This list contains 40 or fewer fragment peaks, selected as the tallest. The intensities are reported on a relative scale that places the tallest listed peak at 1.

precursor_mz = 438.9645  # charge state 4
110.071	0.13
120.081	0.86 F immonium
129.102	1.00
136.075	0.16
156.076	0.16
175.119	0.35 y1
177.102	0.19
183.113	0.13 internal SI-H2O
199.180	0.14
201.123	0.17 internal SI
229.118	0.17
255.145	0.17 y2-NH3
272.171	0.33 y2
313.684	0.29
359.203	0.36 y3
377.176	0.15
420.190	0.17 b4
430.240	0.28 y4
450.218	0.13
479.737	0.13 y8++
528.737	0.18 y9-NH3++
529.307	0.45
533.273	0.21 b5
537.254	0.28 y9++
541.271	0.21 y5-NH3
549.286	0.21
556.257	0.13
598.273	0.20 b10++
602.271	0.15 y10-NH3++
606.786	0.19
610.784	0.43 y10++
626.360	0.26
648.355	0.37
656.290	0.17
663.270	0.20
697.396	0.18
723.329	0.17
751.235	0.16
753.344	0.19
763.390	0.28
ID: KM(ox)GSIFDREDQASPR
Match probability: 99%
Molecular formula: C72H117N23O26S; Monoisotopic mass: 1751.8261 Da; Cleavages seen: 9 of 14; Protein match: Smoothelin (SMTN, P53814); Species: Homo sapiens; Neutral mass: 1751.829 Da; Residues whose order the peaks leave open: K1-S4, R8-D10

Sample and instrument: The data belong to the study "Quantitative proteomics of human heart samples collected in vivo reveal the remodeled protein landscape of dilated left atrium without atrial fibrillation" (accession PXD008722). Organism: Homo sapiens. Recorded for this sample: material: right atrium biopsy; clinical group: mitral valve regurgitation; fraction: 12. enzyme=trypsin. Tandem mass spectra were obtained on Q Exactive by means of HCD fragmentation.